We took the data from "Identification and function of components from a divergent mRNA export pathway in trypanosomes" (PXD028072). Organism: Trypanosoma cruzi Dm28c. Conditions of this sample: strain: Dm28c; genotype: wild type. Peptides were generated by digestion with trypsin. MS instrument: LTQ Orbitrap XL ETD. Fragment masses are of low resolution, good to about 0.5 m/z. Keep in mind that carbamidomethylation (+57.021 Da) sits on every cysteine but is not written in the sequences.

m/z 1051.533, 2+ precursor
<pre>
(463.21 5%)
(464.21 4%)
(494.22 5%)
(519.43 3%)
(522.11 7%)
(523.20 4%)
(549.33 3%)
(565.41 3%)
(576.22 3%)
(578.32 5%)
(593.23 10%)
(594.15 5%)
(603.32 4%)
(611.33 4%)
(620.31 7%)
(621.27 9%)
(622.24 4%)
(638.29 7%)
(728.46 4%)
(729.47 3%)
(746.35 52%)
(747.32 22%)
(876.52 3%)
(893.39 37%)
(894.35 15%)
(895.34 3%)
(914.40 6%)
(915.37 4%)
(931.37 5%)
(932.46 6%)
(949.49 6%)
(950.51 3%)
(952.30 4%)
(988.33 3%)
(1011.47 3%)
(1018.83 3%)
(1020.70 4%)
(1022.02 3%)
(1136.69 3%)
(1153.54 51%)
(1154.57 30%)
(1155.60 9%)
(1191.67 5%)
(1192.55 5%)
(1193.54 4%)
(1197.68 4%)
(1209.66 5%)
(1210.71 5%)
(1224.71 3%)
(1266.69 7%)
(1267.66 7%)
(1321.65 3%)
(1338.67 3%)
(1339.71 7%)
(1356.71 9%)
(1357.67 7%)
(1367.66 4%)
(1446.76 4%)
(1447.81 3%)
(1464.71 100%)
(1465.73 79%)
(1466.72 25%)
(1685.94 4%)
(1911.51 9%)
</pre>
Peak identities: y4 = 463.21 | y5 = 578.32 | b6-H2O = 620.31 | b6-NH3 = 621.27 | b6-NH3 13C = 622.24 | b6 = 638.29 | y7 = 746.35 | y7 13C = 747.32 | y8 = 893.39 | y8 13C = 894.35 | b9-H2O = 931.37 | b9-NH3 = 932.46 | b9 = 949.49 | b9 13C = 950.51 | y10 = 1153.54 | y10 13C = 1154.57 | b11-H2O = 1191.67 | b11-NH3 = 1192.55 | b11-NH3 13C = 1193.54 | b11 = 1209.66 | b11 13C = 1210.71 | y11 = 1266.69 | y11 13C = 1267.66 | b12-H2O = 1338.67 | b12-NH3 = 1339.71 | b12 = 1356.71 | b12 13C = 1357.67 | y12 = 1367.66 | y13-H2O = 1446.76 | y13 = 1464.71 | y13 13C = 1465.73
Call: FGVNGYPTILFFPADSQTK
P(correct): 0.90
Modifications: none
Calculated mass: 2101.0520 Da
Share of listed intensity explained: 77%
Cleavages seen: 8 of 18
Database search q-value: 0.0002
Taxon: Trypanosoma cruzi
Observed mass: 2101.051 Da
Stretches of unproven order: F1-Y6, L10-F11, P13-A14, S16-K19